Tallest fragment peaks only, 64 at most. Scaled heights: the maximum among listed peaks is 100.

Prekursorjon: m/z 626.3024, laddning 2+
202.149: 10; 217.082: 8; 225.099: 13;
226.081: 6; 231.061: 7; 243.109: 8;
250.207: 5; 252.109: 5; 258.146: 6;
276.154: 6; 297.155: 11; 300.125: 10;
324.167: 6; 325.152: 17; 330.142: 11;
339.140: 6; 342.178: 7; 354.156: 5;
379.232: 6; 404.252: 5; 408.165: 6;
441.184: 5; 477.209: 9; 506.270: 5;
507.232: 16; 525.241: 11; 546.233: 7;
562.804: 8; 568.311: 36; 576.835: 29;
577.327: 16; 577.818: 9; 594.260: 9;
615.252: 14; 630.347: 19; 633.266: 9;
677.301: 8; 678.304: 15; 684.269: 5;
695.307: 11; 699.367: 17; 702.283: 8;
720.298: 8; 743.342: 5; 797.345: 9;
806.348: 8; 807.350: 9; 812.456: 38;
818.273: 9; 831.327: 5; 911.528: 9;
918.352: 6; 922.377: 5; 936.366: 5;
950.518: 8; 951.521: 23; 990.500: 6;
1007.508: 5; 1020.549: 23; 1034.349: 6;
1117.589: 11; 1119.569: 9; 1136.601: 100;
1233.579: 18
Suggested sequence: QNVLS(ph)PEKEK, 99%
Mass error: -0.4 ppm
Explained intensity: 25%
Bond coverage: 6 of 9
Source protein: Peroxisomal ATPase PEX1 (PEX1, O43933)
Protein positions: 350-359
Precursor neutral mass: 1250.590 Da
Explained peaks:
202.149: 10 [?]; 217.082: 8 [?]; 225.099: 13 [b2-18];
226.081: 6 [b2-17]; 231.061: 7 [?]; 243.109: 8 [b2];
250.207: 5 [?]; 252.109: 5 [?]; 258.146: 6 [y2-18];
276.154: 6 [y2]; 297.155: 11 [?]; 300.125: 10 [?];
324.167: 6 [b3-18]; 325.152: 17 [b3-17]; 330.142: 11 [?];
339.140: 6 [?]; 342.178: 7 [b3]; 354.156: 5 [?];
379.232: 6 [?]; 404.252: 5 [y3]; 408.165: 6 [?];
441.184: 5 [?]; 477.209: 9 [internal VLS(ph)P]; 506.270: 5 [?];
507.232: 16 [?]; 525.241: 11 [?]; 546.233: 7 [?];
562.804: 8 [?]; 568.311: 36 [?]; 576.835: 29 [?];
577.327: 16 [?]; 577.818: 9 [?]; 594.260: 9 [?];
615.252: 14 [?]; 630.347: 19 [y5]; 633.266: 9 [?];
677.301: 8 [?]; 678.304: 15 [?]; 684.269: 5 [?];
695.307: 11 [?]; 699.367: 17 [y6-98]; 702.283: 8 [b6-17];
720.298: 8 [?]; 743.342: 5 [?]; 797.345: 9 [y6];
806.348: 8 [?]; 807.350: 9 [?]; 812.456: 38 [y7-98];
818.273: 9 [?]; 831.327: 5 [b7-17]; 911.528: 9 [y8-98];
918.352: 6 [?]; 922.377: 5 [?]; 936.366: 5 [?];
950.518: 8 [?]; 951.521: 23 [?]; 990.500: 6 [?];
1007.508: 5 [b9-98]; 1020.549: 23 [?]; 1034.349: 6 [?];
1117.589: 11 [?]; 1119.569: 9 [?]; 1136.601: 100 [?];
1233.579: 18 [?]

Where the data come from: The biological material was derived from Homo sapiens. The protease used was trypsin. Acquired on Q Exactive HF-X. The software merged each recognised isotope cluster into one peak at charge 1.